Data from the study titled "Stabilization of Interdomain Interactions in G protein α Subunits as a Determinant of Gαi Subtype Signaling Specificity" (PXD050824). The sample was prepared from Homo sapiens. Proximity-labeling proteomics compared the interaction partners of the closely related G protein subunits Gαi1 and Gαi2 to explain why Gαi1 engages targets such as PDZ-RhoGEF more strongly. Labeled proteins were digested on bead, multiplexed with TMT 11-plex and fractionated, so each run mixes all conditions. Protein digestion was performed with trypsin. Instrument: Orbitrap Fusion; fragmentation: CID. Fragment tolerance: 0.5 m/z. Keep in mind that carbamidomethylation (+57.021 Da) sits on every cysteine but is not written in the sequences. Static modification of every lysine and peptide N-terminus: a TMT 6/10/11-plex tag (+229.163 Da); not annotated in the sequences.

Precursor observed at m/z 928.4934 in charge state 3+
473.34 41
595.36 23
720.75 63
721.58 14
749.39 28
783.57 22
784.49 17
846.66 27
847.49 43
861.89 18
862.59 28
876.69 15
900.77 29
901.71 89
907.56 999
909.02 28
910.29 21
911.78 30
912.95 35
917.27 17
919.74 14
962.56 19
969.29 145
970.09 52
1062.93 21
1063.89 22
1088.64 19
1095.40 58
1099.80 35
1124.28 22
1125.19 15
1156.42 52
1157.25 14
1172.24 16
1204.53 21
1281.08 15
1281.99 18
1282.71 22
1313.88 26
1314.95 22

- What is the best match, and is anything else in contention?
  - FSMPGFKGEGPEVDM[Oxidation]NLPK (almost certain, 99%)

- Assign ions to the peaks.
  473.34  y2
595.36  b3
749.39  b5
847.49  y5
911.78  b13^2
969.29  b14^2
1095.40  y16^2
1099.80  b16^2
1156.42  b17^2
1282.71  a8

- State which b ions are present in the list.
  b3, b5, b13, b14, b16 and b17.